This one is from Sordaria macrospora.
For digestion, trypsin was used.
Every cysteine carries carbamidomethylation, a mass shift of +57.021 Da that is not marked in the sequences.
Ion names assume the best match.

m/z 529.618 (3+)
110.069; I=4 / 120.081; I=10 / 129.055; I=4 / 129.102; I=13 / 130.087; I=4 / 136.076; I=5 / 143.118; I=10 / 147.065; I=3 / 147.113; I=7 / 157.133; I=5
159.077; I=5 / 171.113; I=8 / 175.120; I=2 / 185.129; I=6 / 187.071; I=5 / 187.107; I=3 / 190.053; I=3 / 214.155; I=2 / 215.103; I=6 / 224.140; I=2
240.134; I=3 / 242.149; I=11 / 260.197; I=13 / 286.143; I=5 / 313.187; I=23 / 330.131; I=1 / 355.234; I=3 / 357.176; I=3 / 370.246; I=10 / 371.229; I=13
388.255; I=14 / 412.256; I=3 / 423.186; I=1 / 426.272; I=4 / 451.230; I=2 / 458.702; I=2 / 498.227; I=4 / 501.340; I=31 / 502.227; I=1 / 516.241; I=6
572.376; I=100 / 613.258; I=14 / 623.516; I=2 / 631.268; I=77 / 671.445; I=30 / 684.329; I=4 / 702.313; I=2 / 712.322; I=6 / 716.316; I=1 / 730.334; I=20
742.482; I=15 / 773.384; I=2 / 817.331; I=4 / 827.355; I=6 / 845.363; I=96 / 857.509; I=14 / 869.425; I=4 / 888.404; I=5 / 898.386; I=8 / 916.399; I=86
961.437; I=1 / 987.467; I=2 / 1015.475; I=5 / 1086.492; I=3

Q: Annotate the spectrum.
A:
m/z 572.376: y5
m/z 845.363: b7
m/z 916.399: b8
m/z 631.268: b5
m/z 501.340: y4
m/z 671.445: y6
m/z 313.187: AIQ internal
m/z 730.334: b6
m/z 742.482: y7
m/z 613.258: b5-H2O
m/z 388.255: y3
m/z 857.509: y8
m/z 371.229: y3-NH3
m/z 129.102: y1-H2O
m/z 260.197: y2
m/z 242.149: IQ internal
m/z 370.246: y3-H2O
m/z 143.118: AV-CO internal
m/z 898.386: b8-H2O
m/z 171.113: AV internal
m/z 147.113: y1
m/z 215.103: DV internal
m/z 827.355: b7-H2O
m/z 516.241: b4
m/z 712.322: b6-H2O
m/z 185.129: AI internal
m/z 157.133: AI-CO internal
m/z 187.071: DA internal
m/z 1015.475: b9
m/z 159.077: DA-CO internal
m/z 888.404: a8
m/z 130.087: y1-NH3
m/z 426.272: AIQL internal
m/z 498.227: b4-H2O
m/z 355.234: IQL internal
m/z 187.107: DV-CO internal
m/z 412.256: VAIQ internal
m/z 357.176: DAVA internal
m/z 987.467: a9
m/z 214.155: IQ-CO internal
m/z 458.702: b8++
m/z 502.227: RTED internal
m/z 330.131: DVD internal
m/z 423.186: b7++

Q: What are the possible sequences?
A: ERTEDVDAVAIQLK (very high, 99%)

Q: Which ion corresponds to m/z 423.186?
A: m/z 423.186 corresponds to b7++, i.e. the first 7 residues (ERTEDVD), charge 2+.

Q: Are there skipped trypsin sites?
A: 1, on the C-terminal side of R2.

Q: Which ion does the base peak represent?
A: The peak at m/z 572.376 is assigned to y5, which represents the last 5 residues (AIQLK), charge 1+.

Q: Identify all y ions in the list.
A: y1, y2, y3, y4, y5, y6, y7 and y8.